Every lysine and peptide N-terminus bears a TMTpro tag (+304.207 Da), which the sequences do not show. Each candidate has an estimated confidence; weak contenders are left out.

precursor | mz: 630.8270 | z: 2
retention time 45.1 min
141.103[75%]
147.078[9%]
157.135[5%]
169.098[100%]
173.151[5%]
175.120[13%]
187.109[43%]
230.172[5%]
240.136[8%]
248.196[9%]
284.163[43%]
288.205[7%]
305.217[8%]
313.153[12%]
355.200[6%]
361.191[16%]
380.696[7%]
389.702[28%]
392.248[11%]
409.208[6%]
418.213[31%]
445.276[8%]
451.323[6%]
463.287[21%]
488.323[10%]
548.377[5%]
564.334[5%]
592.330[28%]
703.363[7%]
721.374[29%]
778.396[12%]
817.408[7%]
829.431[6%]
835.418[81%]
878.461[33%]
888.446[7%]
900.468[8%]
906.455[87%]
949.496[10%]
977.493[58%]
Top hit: SAEEGGAAPAP
Confidence in the match: 0.99
Modified residues: only the fixed ones | Calculated monoisotopic mass: 1259.6318 Da | Mass error: +6.0 ppm | Share of listed intensity explained: 70% | Bond coverage: 9 of 10 | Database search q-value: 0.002 | Organism: Mus musculus
Peak annotations: 187.11 = y2+, 284.16 = y3+, 355.20 = y4+, 392.25 = b1+, 463.29 = b2+, 592.33 = b3+, 721.37 = b4+, 778.40 = b5+, 835.42 = b6+, 906.46 = b7+, 977.49 = b8+, 169.10 = y2-H2O+, 445.28 = b2-H2O+, 703.36 = b4-H2O+, 817.41 = b6-H2O+, 888.45 = b7-H2O+, 564.33 = a3+, 878.46 = a7+, 949.50 = a8+, 240.14 = internal AAP, 305.22 = whole tag

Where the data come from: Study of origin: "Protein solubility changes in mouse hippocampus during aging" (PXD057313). The origin of the sample is Mus musculus. Experimental condition: run type: fraction series; material: hippocampus; fraction: 7. Digestion was done with trypsin. Instrument used: Orbitrap Exploris 480. Fragmentation used: HCD.